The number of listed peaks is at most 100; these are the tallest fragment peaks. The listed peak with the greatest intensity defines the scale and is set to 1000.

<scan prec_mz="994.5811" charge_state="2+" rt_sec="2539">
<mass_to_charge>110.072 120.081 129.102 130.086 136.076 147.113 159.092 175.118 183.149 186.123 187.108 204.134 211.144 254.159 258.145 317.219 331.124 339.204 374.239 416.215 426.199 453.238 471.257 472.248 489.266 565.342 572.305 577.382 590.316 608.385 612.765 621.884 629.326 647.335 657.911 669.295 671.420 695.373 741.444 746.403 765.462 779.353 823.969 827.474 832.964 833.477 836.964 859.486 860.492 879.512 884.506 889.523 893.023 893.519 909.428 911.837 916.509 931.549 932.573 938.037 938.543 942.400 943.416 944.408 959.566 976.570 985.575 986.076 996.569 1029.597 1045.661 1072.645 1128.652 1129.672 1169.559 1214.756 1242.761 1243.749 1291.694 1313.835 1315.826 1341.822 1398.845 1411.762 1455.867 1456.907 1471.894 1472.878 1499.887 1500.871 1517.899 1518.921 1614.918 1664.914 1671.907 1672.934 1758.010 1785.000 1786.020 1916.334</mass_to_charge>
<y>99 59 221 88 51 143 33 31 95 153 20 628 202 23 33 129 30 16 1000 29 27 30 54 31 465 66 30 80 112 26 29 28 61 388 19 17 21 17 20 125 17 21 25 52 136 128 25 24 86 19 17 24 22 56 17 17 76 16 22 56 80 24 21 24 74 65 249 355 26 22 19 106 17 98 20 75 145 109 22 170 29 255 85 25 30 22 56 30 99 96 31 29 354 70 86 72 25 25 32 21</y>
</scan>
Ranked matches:
1. LPIPRPGEVLGLVGTN(deam)GIGK, 0.99
Formula: C90H154N24O26 | Calculated mass: 1987.1466 Da | Precursor mass error: +0.5 ppm | Source protein: ATP-binding cassette sub-family E member 1 (ABCE1, P61221) | Species: Homo sapiens
Ion assignments: 129.102 = y1-H2O, 130.086 = y1-NH3, 147.113 = y1, 183.149 = a2, 186.123 = y2-H2O, 187.108 = y2-NH3, 204.134 = y2, 211.144 = b2, 254.159 = internal-PR, 258.145 = internal-VGT, 317.219 = y3, 331.124 = internal-GTN(deam)G, 374.239 = y4, 489.266 = y5, 565.342 = b11++, 572.305 = y6-H2O, 577.382 = b5, 590.316 = y6, 621.884 = b12++, 629.326 = y7-H2O, 647.335 = y7, 671.420 = b13++, 741.444 = b15-H2O++, 746.403 = y8, 823.969 = y17-H2O++, 827.474 = b17-H2O++, 832.964 = y17++, 859.486 = y9, 860.492 = b8, 884.506 = b18-NH3++, 889.523 = y18++, 893.023 = b18++, 916.509 = y10, 938.037 = y19++, 938.543 = y19++ 13C, 959.566 = b9, 985.575 = precursor-H2O++, 986.076 = precursor-NH3++, 1029.597 = y11, 1072.645 = b10, 1128.652 = y12, 1129.672 = b11, 1214.756 = a12, 1242.761 = b12, 1313.835 = a13, 1341.822 = b13, 1398.845 = b14, 1411.762 = y15, 1471.894 = a15, 1499.887 = b15, 1614.918 = b16, 1664.914 = y17, 1785.000 = b18

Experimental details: The sample material stems from Homo sapiens. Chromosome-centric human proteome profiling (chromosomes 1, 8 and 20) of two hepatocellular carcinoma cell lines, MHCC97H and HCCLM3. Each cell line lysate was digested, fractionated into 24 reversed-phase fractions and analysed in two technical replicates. Sample conditions: run type: fraction series; strain: MHCC97H; material: cells; health: hepatocellular carcinoma; method: Q Exactive, data-dependent LC-MS/MS. For these spectra the fragmentation method was HCD.